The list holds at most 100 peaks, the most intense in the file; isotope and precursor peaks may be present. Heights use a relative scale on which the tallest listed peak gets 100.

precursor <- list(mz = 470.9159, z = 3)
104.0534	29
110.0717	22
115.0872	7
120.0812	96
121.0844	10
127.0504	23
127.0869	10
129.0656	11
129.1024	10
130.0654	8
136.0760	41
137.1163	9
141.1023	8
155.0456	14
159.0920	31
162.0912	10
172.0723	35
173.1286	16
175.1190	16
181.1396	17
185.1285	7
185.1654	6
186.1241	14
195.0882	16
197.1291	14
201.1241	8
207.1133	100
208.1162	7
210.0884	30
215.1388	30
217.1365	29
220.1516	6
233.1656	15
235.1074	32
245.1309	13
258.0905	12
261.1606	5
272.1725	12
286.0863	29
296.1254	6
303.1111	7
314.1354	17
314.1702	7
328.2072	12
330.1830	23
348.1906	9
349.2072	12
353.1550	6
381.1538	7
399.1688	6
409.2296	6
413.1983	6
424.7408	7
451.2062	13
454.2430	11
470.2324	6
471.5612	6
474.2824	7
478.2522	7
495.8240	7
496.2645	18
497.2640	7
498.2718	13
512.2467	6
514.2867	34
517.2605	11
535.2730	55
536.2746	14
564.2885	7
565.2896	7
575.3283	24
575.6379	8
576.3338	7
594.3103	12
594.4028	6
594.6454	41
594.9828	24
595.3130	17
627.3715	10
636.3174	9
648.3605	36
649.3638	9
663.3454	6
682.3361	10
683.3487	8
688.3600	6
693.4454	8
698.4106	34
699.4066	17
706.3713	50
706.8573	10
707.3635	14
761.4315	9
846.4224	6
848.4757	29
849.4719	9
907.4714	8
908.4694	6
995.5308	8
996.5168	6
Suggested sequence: GNMLFSLIGEGHK(+8.01) (high)
PTMs: a heavy SILAC label on K13; Calculated mass: 1409.7217 Da; Precursor mass error: +3.0 ppm; Matched intensity: 32%; Bonds covered: 9 of 12; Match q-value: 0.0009; Neutral mass: 1409.726 Da; Residues the ladder does not order: G1-N2, G11-K13
Annotated peaks: 120.0812: imm. F | 535.2730: y5 | 648.3605: y6 | 172.0723: b2 | 286.0863: b3-17 | 848.4757: y8 | 104.0534: imm. M | 330.1830: int. LFS-18 | 110.0717: imm. H | 155.0456: b2-17 | 536.2746: y5 13C | 498.2718: y9^2 | 349.2072: y3 | 517.2605: y5-18 | 121.0844: imm. F 13C | 348.1906: int. LFS | 849.4719: y8 13C | 761.4315: y7 | 137.1163: y1-18 | 649.3638: y6 13C | 995.5308: y9 | 381.1538: int. GEGH | 303.1111: b3 | 424.7408: y8^2 | 478.2522: y4 | 399.1688: b4-17

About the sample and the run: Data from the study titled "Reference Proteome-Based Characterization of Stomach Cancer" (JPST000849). Source organism: Homo sapiens. Sample conditions: strain: SNU-1; material: cells; health: stomach cancer; fraction: fraction 7. The enzyme used for digestion was trypsin. For these measurements the instrument was Q Exactive and fragmentation was done by HCD.